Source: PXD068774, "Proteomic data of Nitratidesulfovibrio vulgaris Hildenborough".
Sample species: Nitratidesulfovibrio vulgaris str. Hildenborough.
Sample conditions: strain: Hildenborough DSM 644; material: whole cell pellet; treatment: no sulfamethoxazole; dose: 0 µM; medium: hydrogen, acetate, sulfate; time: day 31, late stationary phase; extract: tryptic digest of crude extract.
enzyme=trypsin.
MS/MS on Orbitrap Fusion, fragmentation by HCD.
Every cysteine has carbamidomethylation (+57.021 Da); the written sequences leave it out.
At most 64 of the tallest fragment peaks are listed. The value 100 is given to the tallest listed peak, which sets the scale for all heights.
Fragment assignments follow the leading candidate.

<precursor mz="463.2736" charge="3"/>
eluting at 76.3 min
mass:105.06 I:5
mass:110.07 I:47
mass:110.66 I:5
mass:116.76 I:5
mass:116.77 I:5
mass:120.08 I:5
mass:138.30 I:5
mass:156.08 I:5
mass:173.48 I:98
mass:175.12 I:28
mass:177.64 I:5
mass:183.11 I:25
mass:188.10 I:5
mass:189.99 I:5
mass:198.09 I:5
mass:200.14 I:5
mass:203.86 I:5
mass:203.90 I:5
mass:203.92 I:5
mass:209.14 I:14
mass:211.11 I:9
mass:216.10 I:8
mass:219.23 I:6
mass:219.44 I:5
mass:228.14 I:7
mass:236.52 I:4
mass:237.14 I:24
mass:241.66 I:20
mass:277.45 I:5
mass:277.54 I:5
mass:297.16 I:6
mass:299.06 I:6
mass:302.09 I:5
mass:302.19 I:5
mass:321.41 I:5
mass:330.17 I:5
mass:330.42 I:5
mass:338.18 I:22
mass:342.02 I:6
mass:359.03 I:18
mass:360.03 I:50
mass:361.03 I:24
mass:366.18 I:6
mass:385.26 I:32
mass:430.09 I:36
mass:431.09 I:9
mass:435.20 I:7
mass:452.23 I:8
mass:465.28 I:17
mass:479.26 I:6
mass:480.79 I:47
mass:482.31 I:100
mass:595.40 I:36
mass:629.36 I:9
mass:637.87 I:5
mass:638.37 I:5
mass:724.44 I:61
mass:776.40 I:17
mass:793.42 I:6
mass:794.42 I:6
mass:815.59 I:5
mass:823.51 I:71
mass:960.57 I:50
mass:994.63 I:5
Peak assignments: 110.07 H immonium, 175.12 y(1), 188.10 NT-CO internal, 198.09 NT-H2O internal, 200.14 a(2), 209.14 VH-CO internal, 211.11 b(2)-NH3, 216.10 NT internal, 228.14 b(2), 237.14 VH internal, 241.66 y(4)²⁺, 338.18 TVH internal, 366.18 HVE internal, 385.26 y(3), 452.23 NTVH internal, 465.28 y(4)-NH3, 479.26 HVEL internal, 480.79 y(8)²⁺, 482.31 y(4), 595.40 y(5), 629.36 y(11)-NH3²⁺, 637.87 y(11)²⁺, 638.37 y(11)²⁺+i, 724.44 y(6), 776.40 b(7)-NH3, 793.42 b(7), 823.51 y(7), 960.57 y(8)
Assignment: LNTVHVELPPLR (prob. 0.99)
Modified residues: none; Elemental formula: C63H106N18O17; Precursor error: +0.5 ppm; Neutral mass: 1386.799 Da; Residues whose order the peaks leave open: T3-V4, P10-L11